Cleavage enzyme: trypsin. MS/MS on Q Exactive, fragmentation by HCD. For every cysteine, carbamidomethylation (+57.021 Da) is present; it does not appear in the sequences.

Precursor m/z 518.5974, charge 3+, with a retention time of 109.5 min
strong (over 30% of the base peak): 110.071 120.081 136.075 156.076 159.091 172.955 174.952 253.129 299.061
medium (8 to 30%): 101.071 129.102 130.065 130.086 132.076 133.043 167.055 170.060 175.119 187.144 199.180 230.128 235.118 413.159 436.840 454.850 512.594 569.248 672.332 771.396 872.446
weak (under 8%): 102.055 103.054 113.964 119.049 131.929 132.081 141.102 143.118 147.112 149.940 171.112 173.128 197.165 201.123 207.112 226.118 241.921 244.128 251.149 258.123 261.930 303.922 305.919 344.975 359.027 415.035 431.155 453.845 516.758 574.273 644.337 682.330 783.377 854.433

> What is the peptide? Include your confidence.
#1 KDEWLVTIGVCPH (prob. 0.99)

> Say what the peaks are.
m/z 102.055: Imm-E
m/z 110.071: Imm-H
m/z 133.043: Imm-C(cam)
m/z 156.076: y1
m/z 159.091: Imm-W
m/z 226.118: b2-H2O
m/z 235.118: y2-H2O
m/z 244.128: b2
m/z 253.129: y2
m/z 413.159: y3
m/z 431.155: DEW internal
m/z 512.594: p-H2O+++
m/z 569.248: y5
m/z 644.337: a5
m/z 672.332: b5
m/z 682.330: y6
m/z 771.396: b6
m/z 783.377: y7
m/z 854.433: b7-H2O
m/z 872.446: b7

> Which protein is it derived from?
Cytochrome b-c1 complex subunit Rieske, mitochondrial (bma-isp-1.2, A0A0J9Y0K8), residues 204 to 216.

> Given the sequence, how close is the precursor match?
The expected m/z is 518.5975, making the error -0.3 ppm.